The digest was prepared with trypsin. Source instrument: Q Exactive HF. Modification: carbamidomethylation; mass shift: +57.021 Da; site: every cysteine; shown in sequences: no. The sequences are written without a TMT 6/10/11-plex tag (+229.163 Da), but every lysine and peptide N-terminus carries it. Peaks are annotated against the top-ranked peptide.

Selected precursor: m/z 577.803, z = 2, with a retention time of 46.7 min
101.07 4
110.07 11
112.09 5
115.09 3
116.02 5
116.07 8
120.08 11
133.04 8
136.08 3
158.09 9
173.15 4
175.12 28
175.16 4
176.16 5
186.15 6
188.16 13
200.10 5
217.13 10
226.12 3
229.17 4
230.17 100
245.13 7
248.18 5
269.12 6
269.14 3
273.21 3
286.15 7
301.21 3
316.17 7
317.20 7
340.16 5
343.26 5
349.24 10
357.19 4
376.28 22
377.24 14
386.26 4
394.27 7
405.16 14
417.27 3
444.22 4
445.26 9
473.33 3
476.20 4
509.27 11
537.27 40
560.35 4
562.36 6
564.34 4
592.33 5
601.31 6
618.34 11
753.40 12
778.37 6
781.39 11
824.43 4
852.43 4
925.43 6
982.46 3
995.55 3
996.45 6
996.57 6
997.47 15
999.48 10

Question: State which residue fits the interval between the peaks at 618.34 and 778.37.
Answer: The observed gap, 160.03, agrees with the residue mass of cysteine (C) with carbamidomethylation, 160.03.

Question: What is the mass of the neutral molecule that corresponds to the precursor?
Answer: Neutral mass = 2 × (m/z − 1.00728) = 1153.591 Da.

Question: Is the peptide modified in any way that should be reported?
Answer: No reportable modification.

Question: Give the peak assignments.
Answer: 175.12 y1 +R; 618.34 y5; 778.37 y6 +C; 377.24 b1 +F; 537.27 b2 +C; 781.39 b4 +PF; 852.43 b5 +A; 158.09 y1-NH3; 286.15 y2-NH3; 357.19 y3-NH3; 601.31 y5-NH3; 349.24 a1; 509.27 a2; 753.40 a4; 824.43 a5; 316.17 PFA internal; 405.16 CPF internal; 444.22 PFAQ internal; 476.20 CPFA internal; 101.07 immonium Q; 112.09 immonium R-NH3; 120.08 immonium F; 133.04 immonium C(cam); 230.17 tag ion

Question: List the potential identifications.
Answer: FCPFAQR - 0.99